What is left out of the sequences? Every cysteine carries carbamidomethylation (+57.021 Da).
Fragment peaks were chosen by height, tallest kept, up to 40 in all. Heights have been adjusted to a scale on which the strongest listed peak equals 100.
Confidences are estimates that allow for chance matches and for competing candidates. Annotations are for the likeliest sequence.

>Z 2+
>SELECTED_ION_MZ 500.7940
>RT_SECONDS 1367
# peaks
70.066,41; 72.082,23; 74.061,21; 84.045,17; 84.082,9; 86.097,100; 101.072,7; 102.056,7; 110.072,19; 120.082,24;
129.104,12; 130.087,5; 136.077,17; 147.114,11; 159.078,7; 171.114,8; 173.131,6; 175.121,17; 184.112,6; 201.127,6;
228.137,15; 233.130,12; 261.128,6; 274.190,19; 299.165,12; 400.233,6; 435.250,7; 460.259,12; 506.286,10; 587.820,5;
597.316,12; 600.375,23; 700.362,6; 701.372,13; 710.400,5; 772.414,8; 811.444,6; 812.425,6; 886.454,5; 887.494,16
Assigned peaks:
70.066  Imm-P
72.082  Imm-V
74.061  Imm-T
84.045  Imm-E-H2O
84.082  Imm-K-NH3
86.097  Imm-L/I
102.056  Imm-E
129.104  y1-H2O+
130.087  y1-NH3+
147.114  y1+
171.114  b2+
600.375  y6+
887.494  y9+
Top hit: IGTEPSLGVK
Probability: 0.60
Competing matches: other, 0.40

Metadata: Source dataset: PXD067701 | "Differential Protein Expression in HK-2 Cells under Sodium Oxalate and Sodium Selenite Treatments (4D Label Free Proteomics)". The sample under study is from Homo sapiens. Enzyme used for proteolysis: trypsin. Instrument: Q Exactive (fragmentation by HCD).